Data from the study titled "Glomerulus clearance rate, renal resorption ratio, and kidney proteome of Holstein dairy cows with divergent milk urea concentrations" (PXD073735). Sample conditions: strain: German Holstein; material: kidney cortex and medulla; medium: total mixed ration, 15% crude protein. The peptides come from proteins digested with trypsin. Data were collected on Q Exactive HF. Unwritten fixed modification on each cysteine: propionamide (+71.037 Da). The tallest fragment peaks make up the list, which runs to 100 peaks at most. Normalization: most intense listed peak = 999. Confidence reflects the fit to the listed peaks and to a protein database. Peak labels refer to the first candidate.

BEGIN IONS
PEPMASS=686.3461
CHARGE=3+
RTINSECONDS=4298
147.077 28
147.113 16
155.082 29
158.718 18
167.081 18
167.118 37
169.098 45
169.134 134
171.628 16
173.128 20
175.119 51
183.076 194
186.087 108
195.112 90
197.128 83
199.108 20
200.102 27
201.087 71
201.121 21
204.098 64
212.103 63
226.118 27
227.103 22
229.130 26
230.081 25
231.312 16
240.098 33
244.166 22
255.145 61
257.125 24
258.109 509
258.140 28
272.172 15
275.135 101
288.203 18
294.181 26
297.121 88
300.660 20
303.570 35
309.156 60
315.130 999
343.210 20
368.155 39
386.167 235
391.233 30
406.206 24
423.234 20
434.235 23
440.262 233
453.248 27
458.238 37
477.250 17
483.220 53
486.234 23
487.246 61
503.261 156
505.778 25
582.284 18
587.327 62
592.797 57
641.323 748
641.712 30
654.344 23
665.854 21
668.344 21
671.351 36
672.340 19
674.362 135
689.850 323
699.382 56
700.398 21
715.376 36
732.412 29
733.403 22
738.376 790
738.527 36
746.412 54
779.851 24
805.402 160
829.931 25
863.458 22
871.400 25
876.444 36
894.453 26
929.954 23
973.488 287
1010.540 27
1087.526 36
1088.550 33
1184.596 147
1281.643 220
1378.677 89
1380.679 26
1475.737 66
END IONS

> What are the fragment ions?
- y1 +R, 175.12
- y2 +P, 272.17
- y3 +A, 343.21
- y4 +P, 440.26
- y5 +F, 587.33
- y6 +S, 674.36
- y7 +M, 805.40
- y8 +A, 876.44
- y9 +P, 973.49
- y9++, 487.25
- y10 +N, 1087.53
- y11 +P, 1184.60
- y11++, 592.80
- y12 +P, 1281.64
- y12++, 641.32
- y13 +P, 1378.68
- y13++, 689.85
- y14 +P, 1475.74
- y14++, 738.38
- b2 +(ac)-SA, 201.09
- b3 +G, 258.11
- b4 +G, 315.13
- b5 +A, 386.17
- b6 +P, 483.22
- b7 +V, 582.28
- y2-NH3, 255.15
- y4-NH3, 423.23
- b2-H2O, 183.08
- b3-H2O, 240.10
- b4-H2O, 297.12
- b5-H2O, 368.16
- int(PP-CO), 167.12
- int(AP), 169.10
- int(PV-CO), 169.13
- int(AGG), 186.09
- int(PP), 195.11
- int(PV), 197.13
- int(PN), 212.10
- int(GAP), 226.12
- int(AGGA), 257.13
- int(PVP), 294.18
- int(PPN), 309.16
- int(PVPP), 391.23
- int(PPPN), 406.21
- int(PPPPN), 503.26

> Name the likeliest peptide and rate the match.
* (ac)-SAGGAPVPPPPNPAMSFPAPR - very strong